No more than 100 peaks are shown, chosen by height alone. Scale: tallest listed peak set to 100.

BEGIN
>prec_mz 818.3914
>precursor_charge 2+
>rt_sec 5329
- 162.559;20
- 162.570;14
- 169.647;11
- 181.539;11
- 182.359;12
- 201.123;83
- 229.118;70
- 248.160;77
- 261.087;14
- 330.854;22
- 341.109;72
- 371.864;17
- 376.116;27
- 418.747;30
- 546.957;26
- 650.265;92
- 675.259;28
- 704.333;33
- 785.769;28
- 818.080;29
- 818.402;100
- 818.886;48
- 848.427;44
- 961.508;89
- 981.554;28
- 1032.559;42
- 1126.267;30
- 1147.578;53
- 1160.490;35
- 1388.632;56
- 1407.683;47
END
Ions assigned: 248.16 -> y(2)+ | 848.43 -> y(7)+ | 961.51 -> y(8)+ | 1032.56 -> y(9)+ | 1147.58 -> y(10)+ | 1407.68 -> y(12)+ | 704.33 -> y(12)++ | 229.12 -> b(2)+ | 675.26 -> b(6)+ | 1160.49 -> b(10)+ | 1388.63 -> b(12)+ | 201.12 -> a(2)+ | 261.09 -> ME internal | 376.12 -> MED internal
Peptide call: DIMEDAIDEKLDTK, 90%
Calculated mass: 1634.7709 Da
Error: -1.6 ppm
Intensity explained: 54%
Bond coverage: 7 of 13
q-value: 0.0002
Source protein: Syntaxin-binding protein 1 (stxbp1a, A0A6P6IWW0)
Protein positions: 484-497
Observed mass: 1634.768 Da

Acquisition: The origin of the sample is Carassius carassius. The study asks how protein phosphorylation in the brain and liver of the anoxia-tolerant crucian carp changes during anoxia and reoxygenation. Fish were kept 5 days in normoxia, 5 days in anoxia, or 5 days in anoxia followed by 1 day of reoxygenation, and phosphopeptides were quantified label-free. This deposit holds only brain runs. Recorded for this sample: material: brain; extract: phosphopeptides (TiO2 enrichment). The peptides come from proteins digested with trypsin. Data were collected on Q Exactive.